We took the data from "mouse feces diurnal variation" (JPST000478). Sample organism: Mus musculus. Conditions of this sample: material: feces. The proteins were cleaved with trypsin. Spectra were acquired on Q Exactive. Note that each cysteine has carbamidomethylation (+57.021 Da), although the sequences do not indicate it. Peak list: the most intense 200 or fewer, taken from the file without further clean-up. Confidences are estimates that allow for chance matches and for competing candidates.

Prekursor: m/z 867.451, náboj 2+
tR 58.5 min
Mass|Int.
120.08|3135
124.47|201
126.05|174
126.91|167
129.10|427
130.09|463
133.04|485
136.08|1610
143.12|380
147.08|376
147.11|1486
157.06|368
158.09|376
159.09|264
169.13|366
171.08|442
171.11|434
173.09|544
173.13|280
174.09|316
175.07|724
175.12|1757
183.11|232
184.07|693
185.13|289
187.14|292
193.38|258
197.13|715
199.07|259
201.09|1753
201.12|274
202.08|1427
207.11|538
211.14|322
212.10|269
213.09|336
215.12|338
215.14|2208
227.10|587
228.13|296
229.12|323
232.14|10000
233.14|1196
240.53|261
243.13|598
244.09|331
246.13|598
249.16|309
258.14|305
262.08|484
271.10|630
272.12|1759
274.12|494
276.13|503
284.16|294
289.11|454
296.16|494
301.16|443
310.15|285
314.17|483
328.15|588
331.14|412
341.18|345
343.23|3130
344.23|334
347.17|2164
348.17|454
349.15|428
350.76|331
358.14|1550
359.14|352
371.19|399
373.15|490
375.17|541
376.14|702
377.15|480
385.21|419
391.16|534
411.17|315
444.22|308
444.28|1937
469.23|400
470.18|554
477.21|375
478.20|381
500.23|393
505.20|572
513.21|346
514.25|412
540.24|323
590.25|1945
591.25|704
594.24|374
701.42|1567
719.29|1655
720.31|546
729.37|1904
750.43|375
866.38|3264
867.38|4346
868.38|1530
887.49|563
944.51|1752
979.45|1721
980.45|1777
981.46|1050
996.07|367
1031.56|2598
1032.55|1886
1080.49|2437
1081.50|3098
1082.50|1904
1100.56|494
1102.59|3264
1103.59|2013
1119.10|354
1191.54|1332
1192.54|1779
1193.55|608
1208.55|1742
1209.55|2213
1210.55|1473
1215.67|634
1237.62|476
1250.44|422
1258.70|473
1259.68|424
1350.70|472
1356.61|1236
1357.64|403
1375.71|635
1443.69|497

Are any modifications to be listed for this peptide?
None to report.

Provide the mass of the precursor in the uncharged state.
Applying (m/z − 1.00728) × 2 yields 1732.887 Da.

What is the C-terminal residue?
Lysine, K.

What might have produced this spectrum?
LGSTCLASGWGSITPVK [near certain, 99%]

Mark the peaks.
129.10 [y1-H2O], 130.09 [y1-NH3], 133.04 [immonium C(cam)], 143.12 [a2], 147.11 [y1], 159.09 [immonium W], 171.11 [b2], 258.14 [b3], 341.18 [b4-H2O], 343.23 [y3], 344.23 [y3 isotope], 444.28 [y4], 701.42 [y7], 887.49 [y8], 944.51 [y9], 1031.56 [y10], 1032.55 [y10 isotope], 1102.59 [y11], 1103.59 [y11 isotope], 1215.67 [y12], 1375.71 [y13]

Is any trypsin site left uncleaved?
None were missed.